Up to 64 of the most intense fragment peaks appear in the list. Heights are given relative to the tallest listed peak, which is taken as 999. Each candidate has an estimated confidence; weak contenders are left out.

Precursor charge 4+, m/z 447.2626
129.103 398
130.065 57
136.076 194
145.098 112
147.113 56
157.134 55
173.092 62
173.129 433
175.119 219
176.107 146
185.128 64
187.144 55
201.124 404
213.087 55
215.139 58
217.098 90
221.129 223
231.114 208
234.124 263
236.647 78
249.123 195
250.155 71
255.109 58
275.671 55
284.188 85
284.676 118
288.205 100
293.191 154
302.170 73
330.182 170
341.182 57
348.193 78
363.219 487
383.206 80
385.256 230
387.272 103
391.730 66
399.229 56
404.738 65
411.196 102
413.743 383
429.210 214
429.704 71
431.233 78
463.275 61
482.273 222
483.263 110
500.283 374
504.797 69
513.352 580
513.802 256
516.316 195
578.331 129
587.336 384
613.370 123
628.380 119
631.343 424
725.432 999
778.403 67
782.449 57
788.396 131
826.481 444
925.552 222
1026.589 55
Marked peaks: 175.119: y1; 288.205: y2; 385.256: y3; 513.352: y4; 628.380: y5; 725.432: y6; 363.219: y6++; 826.481: y7; 413.743: y7++; 925.552: y8; 463.275: y8++; 1026.589: y9; 513.802: y9++; 587.336: y10++; 500.283: b5; 613.370: b6; 404.738: y7-H2O++; 504.797: y9-H2O++; 578.331: y10-H2O++; 482.273: b5-H2O; 173.129: int. TV-CO; 187.144: int. TL-CO; 201.124: int. TV; 213.087: int. PD; 215.139: int. TL; 221.129: int. FT-CO; 231.114: int. FT-H2O; 249.123: int. FT; 302.170: int. TVT; 330.182: int. FTV-H2O; 341.182: int. PDK; 348.193: int. FTV
Top hit: VKGNTLFTVTPDKPLR 99%
Formula: C81H136N22O23
Monoisotopic mass: 1785.0149 Da
Share of listed intensity explained: 66%
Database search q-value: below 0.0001

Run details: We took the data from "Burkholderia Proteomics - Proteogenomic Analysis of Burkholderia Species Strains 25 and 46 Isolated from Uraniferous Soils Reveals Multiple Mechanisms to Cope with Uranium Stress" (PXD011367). The sample is from Burkholderia sp. H5.7(2011). Proteins were proteolysed with trypsin. Mass spectrometer: Q Exactive.